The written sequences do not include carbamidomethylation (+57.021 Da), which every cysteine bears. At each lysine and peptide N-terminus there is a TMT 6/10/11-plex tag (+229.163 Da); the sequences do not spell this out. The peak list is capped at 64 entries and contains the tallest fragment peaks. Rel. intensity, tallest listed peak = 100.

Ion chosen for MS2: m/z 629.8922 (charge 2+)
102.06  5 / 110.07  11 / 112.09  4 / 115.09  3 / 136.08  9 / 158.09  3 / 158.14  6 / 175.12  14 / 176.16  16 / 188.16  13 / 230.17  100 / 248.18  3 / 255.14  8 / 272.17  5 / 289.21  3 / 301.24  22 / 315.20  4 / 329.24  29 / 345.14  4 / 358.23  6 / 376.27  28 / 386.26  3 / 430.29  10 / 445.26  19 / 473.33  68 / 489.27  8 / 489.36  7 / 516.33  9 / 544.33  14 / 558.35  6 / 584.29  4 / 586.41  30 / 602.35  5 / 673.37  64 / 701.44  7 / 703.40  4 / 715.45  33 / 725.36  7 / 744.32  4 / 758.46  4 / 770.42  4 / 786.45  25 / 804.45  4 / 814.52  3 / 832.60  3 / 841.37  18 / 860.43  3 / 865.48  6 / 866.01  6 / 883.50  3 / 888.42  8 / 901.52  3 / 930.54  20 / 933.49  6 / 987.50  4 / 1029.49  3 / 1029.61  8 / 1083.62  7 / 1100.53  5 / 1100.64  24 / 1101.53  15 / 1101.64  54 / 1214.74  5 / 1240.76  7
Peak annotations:
ion	m/z
y1 +K	376.27
y2 +P	473.33
y3 +L	586.41
y4 +D	701.44
y6 +TQ	930.54
b1 +V	329.24
b2 +T	430.29
b3 +Q	558.35
b4 +D	673.37
b5 +L	786.45
b6 +P	883.50
a1	301.24
a5	758.46
TQD internal	345.14
intact tag	230.17
Call: VTQDLPK (confidence 0.98)
Chemical formula: C51[13C]8H101N11[15N]2O16; Mass error: +0.0 ppm; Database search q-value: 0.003; Taxon: Nematostella vectensis; Neutral mass: 1257.770 Da; Stretches of unproven order: none

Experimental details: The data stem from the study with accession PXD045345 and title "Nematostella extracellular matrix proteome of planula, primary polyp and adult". The sample analysed here came from Nematostella vectensis. Sample details: material: decellularized mesoglea (extracellular matrix). Proteins were subjected to digestion with trypsin. The peptides were measured on Q Exactive.